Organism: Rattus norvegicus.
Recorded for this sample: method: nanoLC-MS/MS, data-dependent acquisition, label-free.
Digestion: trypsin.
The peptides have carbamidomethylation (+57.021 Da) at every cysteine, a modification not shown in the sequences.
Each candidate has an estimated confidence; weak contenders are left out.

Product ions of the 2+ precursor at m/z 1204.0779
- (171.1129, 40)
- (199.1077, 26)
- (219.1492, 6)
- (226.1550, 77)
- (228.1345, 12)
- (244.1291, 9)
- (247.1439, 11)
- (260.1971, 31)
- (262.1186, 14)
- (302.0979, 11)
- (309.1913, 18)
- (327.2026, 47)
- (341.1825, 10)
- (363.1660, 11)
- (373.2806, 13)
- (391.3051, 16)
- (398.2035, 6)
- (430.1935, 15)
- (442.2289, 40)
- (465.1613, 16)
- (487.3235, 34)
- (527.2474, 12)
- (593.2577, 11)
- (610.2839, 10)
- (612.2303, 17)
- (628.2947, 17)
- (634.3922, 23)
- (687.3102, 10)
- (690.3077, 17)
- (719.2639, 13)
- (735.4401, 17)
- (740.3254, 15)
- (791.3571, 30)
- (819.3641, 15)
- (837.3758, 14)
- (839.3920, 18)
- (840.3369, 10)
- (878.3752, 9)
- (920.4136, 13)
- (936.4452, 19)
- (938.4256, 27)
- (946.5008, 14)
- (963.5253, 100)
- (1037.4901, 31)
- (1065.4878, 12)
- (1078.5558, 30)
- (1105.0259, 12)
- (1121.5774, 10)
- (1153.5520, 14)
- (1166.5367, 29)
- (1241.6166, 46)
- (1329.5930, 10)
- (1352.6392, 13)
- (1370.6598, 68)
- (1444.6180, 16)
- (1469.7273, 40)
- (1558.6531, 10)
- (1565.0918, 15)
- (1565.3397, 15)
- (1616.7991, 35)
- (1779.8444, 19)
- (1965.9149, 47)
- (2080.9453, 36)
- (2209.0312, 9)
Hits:
1. TPKDGEYFVEYDGGNTFNILK (prob. 0.99)
Modifications: none | Calculated monoisotopic mass: 2406.1380 Da | Bonds covered: 16 of 20 | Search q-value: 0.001 | Protein match: Alpha-2u globulin (Mup5, Q9JJI2) | Location: 93-113 | Protein's organism: Rattus norvegicus
Identified fragments:
| m/z | ion |
|---|---|
| 260.1971 | y2 +LK |
| 373.2806 | y3 +I |
| 487.3235 | y4 +N |
| 634.3922 | y5 +F |
| 735.4401 | y6 +T |
| 963.5253 | y9 +GGN |
| 1078.5558 | y10 +D |
| 1241.6166 | y11 +Y |
| 1370.6598 | y12 +E |
| 1469.7273 | y13 +V |
| 1616.7991 | y14 +F |
| 1779.8444 | y15 +Y |
| 1965.9149 | y17 +GE |
| 2080.9453 | y18 +D |
| 2209.0312 | y19 +K |
| 1105.0259 | y19(2+) |
| 1153.5520 | y20(2+) +P |
| 199.1077 | b2 +TP |
| 327.2026 | b3 +K |
| 442.2289 | b4 +D |
| 628.2947 | b6 +GE |
| 791.3571 | b7 +Y |
| 938.4256 | b8 +F |
| 1037.4901 | b9 +V |
| 1166.5367 | b10 +E |
| 1329.5930 | b11 +Y |
| 1444.6180 | b12 +D |
| 946.5008 | y9-17 |
| 1352.6392 | y12-18 |
| 309.1913 | b3-18 |
| 610.2839 | b6-18 |
| 920.4136 | b8-18 |
| 878.3752 | b16-18(2+) |
| 171.1129 | a2 |
| 219.1492 | int(FV-28) |
| 226.1550 | int(PK) |
| 228.1345 | int(NI) |
| 244.1291 | int(KD) |
| 247.1439 | int(FV) |
| 262.1186 | int(FN) |
| 302.0979 | int(DGE) |
| 341.1825 | int(PKD) |
| 363.1660 | int(NTF) |
| 398.2035 | int(PKDG) |
| 430.1935 | int(KDGE) |
| 465.1613 | int(DGEY) |
| 527.2474 | int(PKDGE) |
| 690.3077 | int(PKDGEY) |